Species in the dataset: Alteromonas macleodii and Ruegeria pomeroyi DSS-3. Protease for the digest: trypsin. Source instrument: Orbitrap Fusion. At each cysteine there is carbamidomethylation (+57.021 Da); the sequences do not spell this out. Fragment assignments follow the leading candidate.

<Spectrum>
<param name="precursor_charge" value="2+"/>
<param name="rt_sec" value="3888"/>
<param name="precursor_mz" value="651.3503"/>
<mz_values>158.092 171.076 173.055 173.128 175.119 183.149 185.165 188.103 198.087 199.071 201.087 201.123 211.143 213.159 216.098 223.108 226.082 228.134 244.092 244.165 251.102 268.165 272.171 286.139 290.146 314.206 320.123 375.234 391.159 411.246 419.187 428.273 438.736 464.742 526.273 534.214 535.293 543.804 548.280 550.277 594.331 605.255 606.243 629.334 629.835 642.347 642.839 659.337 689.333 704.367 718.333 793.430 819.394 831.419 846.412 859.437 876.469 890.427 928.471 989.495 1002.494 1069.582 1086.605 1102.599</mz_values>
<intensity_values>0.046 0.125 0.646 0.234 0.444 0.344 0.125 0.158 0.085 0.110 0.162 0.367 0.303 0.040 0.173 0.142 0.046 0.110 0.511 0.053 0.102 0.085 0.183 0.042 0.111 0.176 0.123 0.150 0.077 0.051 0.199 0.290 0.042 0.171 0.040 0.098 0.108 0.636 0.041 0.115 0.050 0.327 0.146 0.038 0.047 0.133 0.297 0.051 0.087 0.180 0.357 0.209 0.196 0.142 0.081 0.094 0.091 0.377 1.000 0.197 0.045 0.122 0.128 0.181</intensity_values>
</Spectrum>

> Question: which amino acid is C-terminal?
Arginine, R.

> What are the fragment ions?
175.119 → y1
272.171 → y2
428.273 → y3
876.469 → y7
438.736 → y7^2
1086.605 → y9
543.804 → y9^2
594.331 → y10^2
216.098 → b2
158.092 → y1-NH3
411.246 → y3-NH3
526.273 → y4-NH3
689.333 → y5-NH3
859.437 → y7-NH3
1069.582 → y9-NH3
535.293 → y9-NH3^2
198.087 → b2-H2O
199.071 → b2-NH3
188.103 → a2
642.347 → prec-H2O^2
642.839 → prec-NH3^2
268.165 → int(PLG)
548.280 → int(LYDR)
659.337 → int(PLGLYD)

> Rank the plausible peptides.
NTPLGLYDRPR [0.99]
Looks chimeric with: DGAEPLIADEDR (2+, m/z 650.80): b2 173.055, b3 244.092, y2 290.146, y3 419.187, y4 534.214, y5 605.255, y6 718.333, y7 831.419, y8 928.471